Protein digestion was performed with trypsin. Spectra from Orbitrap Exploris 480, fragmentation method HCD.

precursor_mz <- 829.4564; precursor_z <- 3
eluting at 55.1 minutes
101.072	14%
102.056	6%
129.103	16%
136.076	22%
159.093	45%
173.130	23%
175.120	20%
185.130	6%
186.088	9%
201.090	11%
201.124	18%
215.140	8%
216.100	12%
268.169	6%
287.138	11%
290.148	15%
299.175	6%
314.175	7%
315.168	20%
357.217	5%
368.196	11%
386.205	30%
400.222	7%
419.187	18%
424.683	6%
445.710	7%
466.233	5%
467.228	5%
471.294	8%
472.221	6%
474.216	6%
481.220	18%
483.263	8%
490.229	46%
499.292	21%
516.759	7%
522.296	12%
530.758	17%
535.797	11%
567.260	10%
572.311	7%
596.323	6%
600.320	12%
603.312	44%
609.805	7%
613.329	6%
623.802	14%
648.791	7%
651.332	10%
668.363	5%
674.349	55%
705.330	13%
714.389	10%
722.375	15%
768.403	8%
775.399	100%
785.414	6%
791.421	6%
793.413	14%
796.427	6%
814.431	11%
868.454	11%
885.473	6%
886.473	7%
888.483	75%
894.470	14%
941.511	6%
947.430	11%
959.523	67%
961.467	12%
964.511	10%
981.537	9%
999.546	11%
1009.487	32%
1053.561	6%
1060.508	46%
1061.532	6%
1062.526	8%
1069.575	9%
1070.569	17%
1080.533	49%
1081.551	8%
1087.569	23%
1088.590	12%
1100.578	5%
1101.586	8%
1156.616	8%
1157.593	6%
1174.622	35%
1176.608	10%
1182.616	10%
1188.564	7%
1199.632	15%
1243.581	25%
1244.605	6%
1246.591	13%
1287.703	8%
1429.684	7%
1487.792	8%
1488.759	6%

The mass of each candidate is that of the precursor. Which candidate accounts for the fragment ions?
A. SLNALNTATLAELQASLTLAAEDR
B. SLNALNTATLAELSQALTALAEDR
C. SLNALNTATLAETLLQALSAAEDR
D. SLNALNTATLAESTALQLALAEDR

B fits best. Matched b and y ion counts: 21 for A, 24 for B, 17 for C and 19 for D.

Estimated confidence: probable, 90%
Labelled peaks:
175.120,y1
290.148,y2
419.187,y3
490.229,y4
603.312,y5
674.349,y6
775.399,y7
888.483,y8
959.523,y9
1087.569,y10
1174.622,y11
1287.703,y12
1487.792,y14
201.124,b2
315.168,b3
386.205,b4
499.292,b5
613.329,b6
714.389,b7
785.414,b8
886.473,b9
999.546,b10
1070.569,b11
1199.632,b12
201.090,y3-H2O²⁺
472.221,y4-H2O
941.511,y9-H2O
1069.575,y10-H2O
1156.616,y11-H2O
1157.593,y11-NH3
368.196,b4-H2O
768.403,b8-NH3
868.454,b9-H2O
981.537,b10-H2O
1053.561,b11-NH3
1182.616,b12-NH3
173.130,a2
471.294,a5
185.130,internal-AL
186.088,internal-NA
215.140,internal-TL
216.100,internal-NT
287.138,internal-NTA
299.175,internal-LNA
314.175,internal-LAE
357.217,internal-ATLA
400.222,internal-ALNT
101.072,imm. Q
102.056,imm. E
Probable second peptide in the scan: IPENPHDSAVWYADTAAEFEVK [z=3] - y4 522.296, y6 722.375, y7 793.413, y9 1009.487, b10 1060.508, y10 1080.533, b11 1246.591